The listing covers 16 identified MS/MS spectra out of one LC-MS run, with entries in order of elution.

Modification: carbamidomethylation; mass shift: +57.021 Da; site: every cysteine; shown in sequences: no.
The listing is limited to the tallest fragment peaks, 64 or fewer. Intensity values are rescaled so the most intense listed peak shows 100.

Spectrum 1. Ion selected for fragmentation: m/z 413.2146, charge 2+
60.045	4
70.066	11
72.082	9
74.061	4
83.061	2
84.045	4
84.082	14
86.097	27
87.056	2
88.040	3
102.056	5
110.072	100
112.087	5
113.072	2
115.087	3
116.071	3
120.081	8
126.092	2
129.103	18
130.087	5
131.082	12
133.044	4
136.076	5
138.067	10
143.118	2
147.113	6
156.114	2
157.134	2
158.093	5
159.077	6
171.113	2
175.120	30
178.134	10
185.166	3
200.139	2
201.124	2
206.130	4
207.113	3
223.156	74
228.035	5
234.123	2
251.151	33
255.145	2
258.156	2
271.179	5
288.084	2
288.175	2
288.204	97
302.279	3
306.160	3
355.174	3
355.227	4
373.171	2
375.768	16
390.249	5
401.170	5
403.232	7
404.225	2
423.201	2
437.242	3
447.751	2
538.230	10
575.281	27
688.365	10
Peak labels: y1 (175.120) | y2 (288.204) | y3 (403.232) | y5 (575.281) | y6 (688.365) | b2 (251.151) | b4 (423.201) | b5 (538.230) | y1-NH3 (158.093) | y2-NH3 (271.179) | a2 (223.156) | int. IG-CO (143.118) | int. IG (171.113) | int. GDD (288.084) | int. IGDD (401.170) | imm. L/I (86.097) | imm. D (88.040) | imm. H (110.072) | imm. R-NH3 (112.087)
Match: HIGDDIR
Estimated probability: 99%
PTMs: none | Molecular formula: C34H56N12O12 | Explained intensity: 67% | Species: Ectocarpus siliculosus | Residues the ladder does not order: G3-D4

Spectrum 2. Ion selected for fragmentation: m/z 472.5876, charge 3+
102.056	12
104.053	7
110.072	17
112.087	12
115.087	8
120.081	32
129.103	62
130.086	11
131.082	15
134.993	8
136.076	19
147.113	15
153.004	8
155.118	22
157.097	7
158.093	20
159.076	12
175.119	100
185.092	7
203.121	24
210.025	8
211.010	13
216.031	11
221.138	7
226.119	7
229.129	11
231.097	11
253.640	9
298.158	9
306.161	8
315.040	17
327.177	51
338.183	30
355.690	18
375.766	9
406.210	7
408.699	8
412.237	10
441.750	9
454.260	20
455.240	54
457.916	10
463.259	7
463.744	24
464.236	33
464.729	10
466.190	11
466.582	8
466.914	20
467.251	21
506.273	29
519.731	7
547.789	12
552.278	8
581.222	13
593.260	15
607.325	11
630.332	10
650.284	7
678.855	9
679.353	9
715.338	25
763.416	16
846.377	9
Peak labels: y1 (175.119) | y4 (506.273) | y4²⁺ (253.640) | y7 (763.416) | y11²⁺ (630.332) | b3²⁺ (221.138) | b5²⁺ (327.177) | b6²⁺ (355.690) | b7²⁺ (406.210) | b10²⁺ (547.789) | y1-NH3 (158.093) | prec-H2O³⁺ (466.582) | prec-NH3³⁺ (466.914) | imm. R-NH3 (112.087) | imm. F (120.081) | prec-NH3³⁺ M+1 (467.251)
Match: RQRPDGTVPSFR
Estimated probability: 99%
PTMs: none | Molecular formula: C60H98N22O18 | Explained intensity: 35% | Species: Ectocarpus siliculosus | Residues the ladder does not order: Q2-R3, P4-D5, P9-S10

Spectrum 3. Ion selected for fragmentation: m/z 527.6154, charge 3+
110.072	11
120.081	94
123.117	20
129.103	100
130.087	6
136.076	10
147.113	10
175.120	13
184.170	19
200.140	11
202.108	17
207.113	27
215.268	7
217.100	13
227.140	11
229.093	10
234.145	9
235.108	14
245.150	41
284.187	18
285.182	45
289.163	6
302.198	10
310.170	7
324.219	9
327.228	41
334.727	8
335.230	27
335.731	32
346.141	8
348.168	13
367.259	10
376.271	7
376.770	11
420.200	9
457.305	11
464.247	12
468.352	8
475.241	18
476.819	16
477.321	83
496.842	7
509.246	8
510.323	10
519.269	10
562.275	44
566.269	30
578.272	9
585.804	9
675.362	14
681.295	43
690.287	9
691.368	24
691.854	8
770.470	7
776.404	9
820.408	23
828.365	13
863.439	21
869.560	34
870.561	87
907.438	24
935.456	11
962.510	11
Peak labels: y1 (175.120) | y4 (475.241) | y5 (562.275) | y6 (675.362) | y7 (776.404) | y8 (863.439) | y9 (962.510) | y11²⁺ (585.804) | b2 (200.140) | b6²⁺ (310.170) | imm. H (110.072)
Match: AKPNHAVSTLSGGWR
Estimated probability: 90%
PTMs: none | Molecular formula: C69H109N23O20 | Explained intensity: 13% | Species: Ectocarpus siliculosus | Residues the ladder does not order: A1-K2, P3-N4, H5-A6, G12-W14

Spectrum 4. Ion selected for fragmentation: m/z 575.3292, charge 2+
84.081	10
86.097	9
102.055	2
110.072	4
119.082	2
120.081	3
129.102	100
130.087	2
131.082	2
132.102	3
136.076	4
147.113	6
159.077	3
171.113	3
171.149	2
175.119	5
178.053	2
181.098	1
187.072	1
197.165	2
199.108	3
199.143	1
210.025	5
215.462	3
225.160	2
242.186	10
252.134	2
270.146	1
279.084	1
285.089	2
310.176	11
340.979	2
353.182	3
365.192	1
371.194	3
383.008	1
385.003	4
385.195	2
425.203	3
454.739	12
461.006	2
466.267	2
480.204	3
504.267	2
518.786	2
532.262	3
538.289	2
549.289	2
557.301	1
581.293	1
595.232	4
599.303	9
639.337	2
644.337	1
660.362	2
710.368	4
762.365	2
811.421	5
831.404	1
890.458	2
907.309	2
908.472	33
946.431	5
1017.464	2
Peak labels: y1 (147.113) | y2 (310.176) | y3 (425.203) | y4 (538.289) | y5 (639.337) | y6 (710.368) | y7 (811.421) | y8 (908.472) | y8²⁺ (454.739) | y9²⁺ (518.786) | b2 (242.186) | y1-H2O (129.102) | y1-NH3 (130.087) | y8-H2O (890.458) | b2-NH3 (225.160) | int. PTA-H2O (252.134) | int. PTA (270.146) | int. PTAT (371.194) | int. PTATID (599.303) | imm. K-NH3 (84.081) | imm. L/I (86.097) | imm. Y (136.076)
Match: LKPTATIDYK
Estimated probability: 99%
PTMs: none | Molecular formula: C53H88N12O16 | Explained intensity: 70% | Species: Ectocarpus siliculosus | Residues the ladder does not order: none

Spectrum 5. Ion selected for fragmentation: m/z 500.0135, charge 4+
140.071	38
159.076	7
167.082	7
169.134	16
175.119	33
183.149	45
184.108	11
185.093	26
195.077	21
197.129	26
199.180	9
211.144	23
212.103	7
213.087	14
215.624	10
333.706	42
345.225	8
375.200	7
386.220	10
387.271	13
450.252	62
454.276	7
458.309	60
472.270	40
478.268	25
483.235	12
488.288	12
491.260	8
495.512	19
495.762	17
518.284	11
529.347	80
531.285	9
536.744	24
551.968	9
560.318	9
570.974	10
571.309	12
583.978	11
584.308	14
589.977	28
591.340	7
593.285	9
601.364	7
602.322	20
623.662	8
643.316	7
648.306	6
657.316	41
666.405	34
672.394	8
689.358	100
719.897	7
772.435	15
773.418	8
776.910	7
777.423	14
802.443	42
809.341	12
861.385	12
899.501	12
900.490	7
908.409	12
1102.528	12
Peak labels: y1 (175.119) | y3 (387.271) | y4 (458.309) | y5 (529.347) | y6 (666.405) | y6²⁺ (333.706) | y8²⁺ (454.276) | y10²⁺ (560.318) | y12²⁺ (719.897) | y13³⁺ (518.284) | y14³⁺ (551.968) | y15³⁺ (570.974) | y16³⁺ (589.977) | y17³⁺ (623.662) | b2-H2O (212.103) | b2-NH3 (213.087) | b8-NH3 (861.385) | b10-H2O²⁺ (536.744) | b11-H2O²⁺ (593.285) | b12-H2O²⁺ (657.316) | prec-H2O⁴⁺ (495.512) | prec-NH3⁴⁺ (495.762) | int. TG (159.076) | y15³⁺ M+1 (571.309)
Match: QTGGTNYRPDLQHAALVR
Estimated probability: 99%
PTMs: none | Molecular formula: C85H137N29O27 | Explained intensity: 41% | Species: Ectocarpus siliculosus | Residues the ladder does not order: Y7-R8, P9-D10, L11-Q12, L16-V17

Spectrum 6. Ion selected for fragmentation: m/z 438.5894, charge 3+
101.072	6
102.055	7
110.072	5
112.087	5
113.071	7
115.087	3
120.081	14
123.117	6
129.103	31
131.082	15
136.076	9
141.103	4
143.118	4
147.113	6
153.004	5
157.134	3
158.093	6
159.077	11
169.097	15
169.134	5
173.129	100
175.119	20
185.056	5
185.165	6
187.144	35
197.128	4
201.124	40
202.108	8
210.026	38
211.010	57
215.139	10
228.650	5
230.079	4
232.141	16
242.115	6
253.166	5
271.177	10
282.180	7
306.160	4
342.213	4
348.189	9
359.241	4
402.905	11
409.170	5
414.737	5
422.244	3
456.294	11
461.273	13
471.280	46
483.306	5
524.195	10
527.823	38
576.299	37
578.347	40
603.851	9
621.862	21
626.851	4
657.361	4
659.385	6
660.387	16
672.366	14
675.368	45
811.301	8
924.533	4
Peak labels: y1 (175.119) | y2 (232.141) | y6 (672.366) | y7²⁺ (414.737) | y8²⁺ (471.280) | y9²⁺ (527.823) | y10²⁺ (578.347) | y11²⁺ (621.862) | b2 (159.077) | y1-NH3 (158.093) | y8-NH3 (924.533) | b3-H2O (242.115) | a2 (131.082) | imm. E (102.055) | imm. R-NH3 (112.087)
Match: ASTLLRPTLEGR
Estimated probability: 99%
PTMs: none | Molecular formula: C56H100N18O18 | Explained intensity: 28% | Species: Ectocarpus siliculosus | Residues the ladder does not order: P7-E10

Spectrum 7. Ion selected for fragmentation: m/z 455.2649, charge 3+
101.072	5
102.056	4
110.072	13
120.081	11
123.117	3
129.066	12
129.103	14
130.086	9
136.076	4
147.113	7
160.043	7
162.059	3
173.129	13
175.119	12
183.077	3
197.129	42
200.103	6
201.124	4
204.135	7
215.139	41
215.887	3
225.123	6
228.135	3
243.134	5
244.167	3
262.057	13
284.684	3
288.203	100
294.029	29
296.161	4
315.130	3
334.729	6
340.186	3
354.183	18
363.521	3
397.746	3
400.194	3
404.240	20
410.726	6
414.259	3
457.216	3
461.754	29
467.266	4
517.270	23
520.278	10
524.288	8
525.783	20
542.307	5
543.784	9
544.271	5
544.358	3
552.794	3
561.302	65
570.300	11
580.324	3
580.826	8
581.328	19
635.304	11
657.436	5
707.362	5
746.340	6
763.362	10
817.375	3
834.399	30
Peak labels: y1 (147.113) | y2 (204.135) | y6 (657.436) | y7²⁺ (397.746) | b3 (400.194) | b4 (457.216) | b5 (570.300) | b6 (707.362) | b6²⁺ (354.183) | b7²⁺ (410.726) | b8²⁺ (467.266) | b9²⁺ (524.288) | b10²⁺ (580.826) | y1-H2O (129.103) | y1-NH3 (130.086) | a5 (542.307) | imm. Q (101.072) | imm. H (110.072)
Match: RQDGIHILNIGK
Estimated probability: 90%
PTMs: none | Molecular formula: C59H102N20O17 | Explained intensity: 17% | Species: Ectocarpus siliculosus | Residues the ladder does not order: R1-D3

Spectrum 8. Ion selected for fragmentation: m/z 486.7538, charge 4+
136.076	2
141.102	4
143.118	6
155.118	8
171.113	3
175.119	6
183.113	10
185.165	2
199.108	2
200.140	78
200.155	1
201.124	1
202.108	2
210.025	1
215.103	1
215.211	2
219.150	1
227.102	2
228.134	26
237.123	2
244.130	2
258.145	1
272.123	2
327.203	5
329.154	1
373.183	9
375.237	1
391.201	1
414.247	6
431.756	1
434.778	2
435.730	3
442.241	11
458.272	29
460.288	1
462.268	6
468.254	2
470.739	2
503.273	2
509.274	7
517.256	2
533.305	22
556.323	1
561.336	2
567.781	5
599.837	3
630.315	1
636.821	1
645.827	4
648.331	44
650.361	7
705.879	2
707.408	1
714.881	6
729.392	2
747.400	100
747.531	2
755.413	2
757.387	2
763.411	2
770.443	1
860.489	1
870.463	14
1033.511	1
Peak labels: y1 (175.119) | y8²⁺ (434.778) | y10²⁺ (556.323) | y11²⁺ (599.837) | y12²⁺ (650.361) | y13²⁺ (714.881) | y14²⁺ (763.411) | y14³⁺ (509.274) | b3 (272.123) | y13-H2O²⁺ (705.879) | a3 (244.130)
Match: DGVFPETSNEGRVPVGKR
Estimated probability: 90%
PTMs: none | Molecular formula: C83H134N26O28 | Explained intensity: 8% | Species: Ectocarpus siliculosus | Residues the ladder does not order: D1-V3, N9-E10, G11-K17

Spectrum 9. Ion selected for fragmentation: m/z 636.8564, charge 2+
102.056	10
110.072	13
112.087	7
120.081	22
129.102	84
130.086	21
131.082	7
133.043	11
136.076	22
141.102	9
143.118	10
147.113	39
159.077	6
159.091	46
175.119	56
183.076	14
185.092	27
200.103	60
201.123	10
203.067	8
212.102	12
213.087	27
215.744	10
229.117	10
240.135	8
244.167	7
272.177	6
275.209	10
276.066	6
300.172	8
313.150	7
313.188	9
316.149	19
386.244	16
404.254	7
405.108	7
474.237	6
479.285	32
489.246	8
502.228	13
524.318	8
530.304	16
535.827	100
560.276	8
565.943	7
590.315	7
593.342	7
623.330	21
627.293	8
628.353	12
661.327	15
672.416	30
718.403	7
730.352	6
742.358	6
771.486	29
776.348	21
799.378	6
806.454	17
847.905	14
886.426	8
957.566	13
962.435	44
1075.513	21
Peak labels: y1 (175.119) | y4 (530.304) | y5 (672.416) | y6 (771.486) | y6²⁺ (386.244) | y7 (957.566) | y7²⁺ (479.285) | y8²⁺ (535.827) | y9²⁺ (593.342) | b2 (203.067) | b3 (316.149) | b4 (502.228) | a4 (474.237) | imm. R-NH3 (112.087) | imm. W (159.091)
Match: SDLWVK(+14.02)NIQR
Estimated probability: 99%
PTMs: methylation on K6 | Molecular formula: C57H93N17O16 | Explained intensity: 35% | Species: Ectocarpus siliculosus | Residues the ladder does not order: N7-Q9

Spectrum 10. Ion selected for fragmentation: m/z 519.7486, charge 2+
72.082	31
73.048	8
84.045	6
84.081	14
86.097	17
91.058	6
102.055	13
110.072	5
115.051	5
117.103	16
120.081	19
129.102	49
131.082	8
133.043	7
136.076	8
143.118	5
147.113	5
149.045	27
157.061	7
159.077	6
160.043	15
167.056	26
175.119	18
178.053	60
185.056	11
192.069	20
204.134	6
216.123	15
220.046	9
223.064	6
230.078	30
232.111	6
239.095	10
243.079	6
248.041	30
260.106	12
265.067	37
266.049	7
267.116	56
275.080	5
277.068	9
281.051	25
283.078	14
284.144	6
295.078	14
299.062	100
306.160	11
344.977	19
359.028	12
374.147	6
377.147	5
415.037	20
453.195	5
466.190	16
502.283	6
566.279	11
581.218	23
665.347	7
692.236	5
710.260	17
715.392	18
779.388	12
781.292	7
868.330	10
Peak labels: y1 (175.119) | y2 (306.160) | y3 (453.195) | y4 (566.279) | y5 (665.347) | y6 (779.388) | b2 (260.106) | b3 (374.147) | y4-CH4SO (502.283) | y6-CH4SO (715.392) | a2 (232.111) | imm. V (72.082) | imm. L/I (86.097) | imm. C(cam) (133.043)
Match: VCNVLM(+15.99)MR
Estimated probability: 85%
Close rivals: VCNVLMM(+15.99)R (confidence 5%)
PTMs: oxidation on M6 | Molecular formula: C41H75N13O12S3 | Explained intensity: 16% | Species: Ectocarpus siliculosus | Residues the ladder does not order: V1-C2

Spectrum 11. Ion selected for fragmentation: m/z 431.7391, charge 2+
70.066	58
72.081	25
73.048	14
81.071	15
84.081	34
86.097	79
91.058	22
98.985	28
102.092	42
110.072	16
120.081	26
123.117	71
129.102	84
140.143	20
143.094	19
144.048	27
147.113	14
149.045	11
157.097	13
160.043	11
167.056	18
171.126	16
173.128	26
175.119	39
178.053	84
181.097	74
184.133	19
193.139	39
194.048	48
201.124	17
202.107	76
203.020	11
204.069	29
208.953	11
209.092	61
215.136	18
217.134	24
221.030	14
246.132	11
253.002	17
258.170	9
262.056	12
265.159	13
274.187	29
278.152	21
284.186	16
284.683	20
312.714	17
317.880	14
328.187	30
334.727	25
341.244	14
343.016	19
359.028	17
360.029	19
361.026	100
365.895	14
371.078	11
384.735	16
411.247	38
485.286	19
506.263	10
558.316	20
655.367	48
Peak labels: y1 (147.113) | y2 (278.152) | y4 (506.263) | b2 (157.097) | a2 (129.102) | imm. V (72.081) | imm. K-NH3 (84.081) | imm. L/I (86.097)
Match: GVTVIDMK
Estimated probability: 90%
PTMs: none | Molecular formula: C37H67N9O12S | Explained intensity: 15% | Species: Ectocarpus siliculosus | Residues the ladder does not order: G1-V2, T3-V4, I5-D6

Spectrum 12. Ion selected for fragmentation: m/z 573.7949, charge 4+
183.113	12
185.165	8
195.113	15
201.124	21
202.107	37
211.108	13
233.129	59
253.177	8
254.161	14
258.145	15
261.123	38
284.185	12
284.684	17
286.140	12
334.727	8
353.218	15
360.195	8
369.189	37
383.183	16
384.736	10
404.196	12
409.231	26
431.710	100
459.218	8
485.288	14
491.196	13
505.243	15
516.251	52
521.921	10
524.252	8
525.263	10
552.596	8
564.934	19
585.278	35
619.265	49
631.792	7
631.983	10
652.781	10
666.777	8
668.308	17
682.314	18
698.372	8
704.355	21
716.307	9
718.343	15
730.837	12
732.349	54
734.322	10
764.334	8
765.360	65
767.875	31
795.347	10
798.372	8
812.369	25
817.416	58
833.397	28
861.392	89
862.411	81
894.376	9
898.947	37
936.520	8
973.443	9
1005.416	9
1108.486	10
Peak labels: y3 (409.231) | y4 (524.252) | y12²⁺ (718.343) | y13²⁺ (767.875) | y14²⁺ (817.416) | y15²⁺ (898.947) | y16³⁺ (631.983) | b3 (286.140) | y2-H2O (254.161) | b2-H2O (211.108) | a2 (201.124) | a3 (258.145)
Match: EVGIPYVVVRPCGLNDDHPR
Estimated probability: 90%
PTMs: only the fixed ones | Molecular formula: C100H158N30O30S | Explained intensity: 18% | Species: Ectocarpus siliculosus | Residues the ladder does not order: E1-G3, V9-D16, H18-R20

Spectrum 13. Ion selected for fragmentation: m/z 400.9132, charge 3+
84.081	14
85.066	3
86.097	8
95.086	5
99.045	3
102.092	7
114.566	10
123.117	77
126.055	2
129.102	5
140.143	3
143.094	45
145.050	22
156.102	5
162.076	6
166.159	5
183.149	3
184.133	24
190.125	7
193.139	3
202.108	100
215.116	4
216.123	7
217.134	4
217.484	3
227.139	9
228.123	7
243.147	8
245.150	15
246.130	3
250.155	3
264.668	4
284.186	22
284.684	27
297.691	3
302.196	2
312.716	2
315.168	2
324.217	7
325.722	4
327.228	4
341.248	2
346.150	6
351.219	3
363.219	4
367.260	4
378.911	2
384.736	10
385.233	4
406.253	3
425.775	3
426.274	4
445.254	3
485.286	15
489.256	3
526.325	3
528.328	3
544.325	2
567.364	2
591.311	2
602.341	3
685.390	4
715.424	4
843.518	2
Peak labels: y3 (489.256) | y4 (602.341) | y5 (715.424) | y6 (843.518) | y8²⁺ (544.325) | y8³⁺ (363.219) | a2 (183.149) | imm. K-NH3 (84.081) | imm. L/I (86.097)
Match: LPFKLIWQR
Estimated probability: 90%
PTMs: none | Molecular formula: C60H93N15O11 | Explained intensity: 7% | Species: Ectocarpus siliculosus | Residues the ladder does not order: P2-F3, W7-R9

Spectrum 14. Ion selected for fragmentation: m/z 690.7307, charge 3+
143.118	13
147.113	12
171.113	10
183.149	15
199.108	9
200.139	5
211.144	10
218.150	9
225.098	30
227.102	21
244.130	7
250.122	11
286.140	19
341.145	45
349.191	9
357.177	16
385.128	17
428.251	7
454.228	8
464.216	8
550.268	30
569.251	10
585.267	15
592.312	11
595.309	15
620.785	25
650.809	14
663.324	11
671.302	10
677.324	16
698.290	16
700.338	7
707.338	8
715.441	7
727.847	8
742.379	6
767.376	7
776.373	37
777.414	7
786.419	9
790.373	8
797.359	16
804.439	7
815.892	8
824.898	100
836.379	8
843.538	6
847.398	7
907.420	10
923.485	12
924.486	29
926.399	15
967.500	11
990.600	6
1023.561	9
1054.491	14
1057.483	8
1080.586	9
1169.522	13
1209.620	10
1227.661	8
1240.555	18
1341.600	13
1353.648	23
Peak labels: y1 (147.113) | y2 (218.150) | y7 (715.441) | y8 (843.538) | y9 (990.600) | b7 (804.439) | b8 (967.500) | b9 (1080.586) | b10 (1227.661) | y2-H2O (200.139) | b7-H2O (786.419)
Match: NRLAVYSYLFKEGVLVAK
Estimated probability: 90%
PTMs: none | Molecular formula: C98H156N24O25 | Explained intensity: 10% | Species: Ectocarpus siliculosus | Residues the ladder does not order: N1-S7, E12-V16

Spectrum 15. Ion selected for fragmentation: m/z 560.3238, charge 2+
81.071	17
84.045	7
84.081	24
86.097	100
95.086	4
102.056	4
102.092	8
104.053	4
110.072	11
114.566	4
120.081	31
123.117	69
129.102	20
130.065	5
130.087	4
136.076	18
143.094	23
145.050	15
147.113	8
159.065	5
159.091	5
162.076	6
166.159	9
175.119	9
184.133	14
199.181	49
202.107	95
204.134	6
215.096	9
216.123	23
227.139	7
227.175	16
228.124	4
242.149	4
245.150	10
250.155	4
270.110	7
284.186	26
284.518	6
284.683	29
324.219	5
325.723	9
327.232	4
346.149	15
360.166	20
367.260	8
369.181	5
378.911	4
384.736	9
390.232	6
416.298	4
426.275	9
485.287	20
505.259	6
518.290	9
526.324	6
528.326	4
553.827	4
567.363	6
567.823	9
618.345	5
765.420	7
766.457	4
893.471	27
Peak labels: y1 (147.113) | y2 (204.134) | y4 (390.232) | y5 (505.259) | y6 (618.345) | y7 (765.420) | y9 (893.471) | b2 (227.175) | y1-H2O (129.102) | y1-NH3 (130.087) | a2 (199.181) | int. LGA (242.149) | imm. K-NH3 (84.081) | imm. L/I (86.097) | imm. F (120.081)
Match: LLGAFLDSVGK
Estimated probability: 99%
PTMs: none | Molecular formula: C52H86N12O15 | Explained intensity: 34% | Species: Ectocarpus siliculosus | Residues the ladder does not order: G3-A4, S8-V9

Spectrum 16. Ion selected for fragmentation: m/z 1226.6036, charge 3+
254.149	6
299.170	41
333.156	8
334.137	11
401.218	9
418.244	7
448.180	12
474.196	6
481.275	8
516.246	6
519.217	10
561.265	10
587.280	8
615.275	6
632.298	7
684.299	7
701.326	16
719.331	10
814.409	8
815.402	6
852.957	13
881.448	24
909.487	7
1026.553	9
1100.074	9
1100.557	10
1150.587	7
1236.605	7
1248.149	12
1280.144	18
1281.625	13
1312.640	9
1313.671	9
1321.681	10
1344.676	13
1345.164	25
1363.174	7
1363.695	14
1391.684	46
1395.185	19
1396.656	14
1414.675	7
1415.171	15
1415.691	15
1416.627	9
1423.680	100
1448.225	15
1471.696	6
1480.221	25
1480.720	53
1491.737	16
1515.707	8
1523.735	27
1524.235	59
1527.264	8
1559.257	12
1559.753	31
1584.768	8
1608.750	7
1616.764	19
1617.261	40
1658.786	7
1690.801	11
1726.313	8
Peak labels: y7 (881.448) | y11 (1321.681) | y20²⁺ (1236.605) | y21²⁺ (1280.144) | y22²⁺ (1344.676) | y23²⁺ (1395.185) | y24²⁺ (1423.680) | y25²⁺ (1480.221) | y26²⁺ (1523.735) | y27²⁺ (1559.257) | y28²⁺ (1616.764) | b3 (299.170) | b5 (561.265) | b6 (632.298) | b7 (719.331) | y23-CH4SO²⁺ (1363.174) | y24-CH4SO²⁺ (1391.684) | y24-H2O²⁺ (1414.675) | y24-NH3²⁺ (1415.171) | y25-CH4SO²⁺ (1448.225) | y25-NH3²⁺ (1471.696) | y26-CH4SO²⁺ (1491.737) | y27-CH4SO²⁺ (1527.264) | y28-CH4SO²⁺ (1584.768) | b6-NH3 (615.275) | b7-H2O (701.326) | b8-H2O (814.409) | b8-NH3 (815.402) | int. NAF (333.156) | int. AFD (334.137) | int. NAFD (448.180) | y25²⁺ M+1 (1480.720) | y26²⁺ M+1 (1524.235) | y27²⁺ M+1 (1559.753) | y28²⁺ M+1 (1617.261)
Match: INAFDASIGTESCVM(+15.99)SFIVQR(+14.02)PITEPGFYLER
Estimated probability: 90%
PTMs: oxidation on M15 and methylation on R21 | Molecular formula: C164H253N41O51S2 | Explained intensity: 72% | Species: Ectocarpus siliculosus | Residues the ladder does not order: I1-A3, C13-R21, P22-E25, P26-R32

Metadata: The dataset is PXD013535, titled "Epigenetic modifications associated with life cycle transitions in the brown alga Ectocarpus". Organism(s): Ectocarpus siliculosus. Sample details: strain: Ec32; material: histones from isolated nuclei; extract: acid-extracted histones, SDS-PAGE gel band, protease digest. The enzyme used for digestion was trypsin. Mass spectrometer Q Exactive HF-X, fragmentation HCD.